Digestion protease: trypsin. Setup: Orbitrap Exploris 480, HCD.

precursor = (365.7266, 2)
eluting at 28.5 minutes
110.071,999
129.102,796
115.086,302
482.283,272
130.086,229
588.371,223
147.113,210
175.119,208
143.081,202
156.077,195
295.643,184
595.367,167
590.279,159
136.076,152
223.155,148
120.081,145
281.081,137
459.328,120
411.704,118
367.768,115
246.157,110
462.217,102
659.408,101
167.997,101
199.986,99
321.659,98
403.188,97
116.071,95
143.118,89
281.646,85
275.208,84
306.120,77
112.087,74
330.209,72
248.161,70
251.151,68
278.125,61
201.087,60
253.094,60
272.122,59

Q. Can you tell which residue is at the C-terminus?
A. Lysine (K).

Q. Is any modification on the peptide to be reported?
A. No, there is none to report.

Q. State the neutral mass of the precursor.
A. Result 729.439 Da; calc: (m/z − 1.00728) × 2.

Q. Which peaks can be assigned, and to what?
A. [(147.113, "y1"), (275.208, "y2"), (459.328, "y4"), (588.371, "y5"), (659.408, "y6"), (330.209, "y6(2+)"), (143.081, "b2"), (272.122, "b3"), (129.102, "y1-H2O"), (130.086, "y1-NH3"), (115.086, "a2")]

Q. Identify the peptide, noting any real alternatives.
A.
#1 AAELAKK, 95%

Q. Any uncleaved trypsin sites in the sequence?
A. Cleavage was missed after K6, for a total of 1.

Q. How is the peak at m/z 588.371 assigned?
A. m/z 588.371: y5, the last 5 residues (ELAKK), charge 1+.

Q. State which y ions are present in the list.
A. y1, y2, y4, y5 and y6.

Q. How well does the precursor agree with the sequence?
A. The error is +0.2 ppm relative to the theoretical m/z of 365.7265.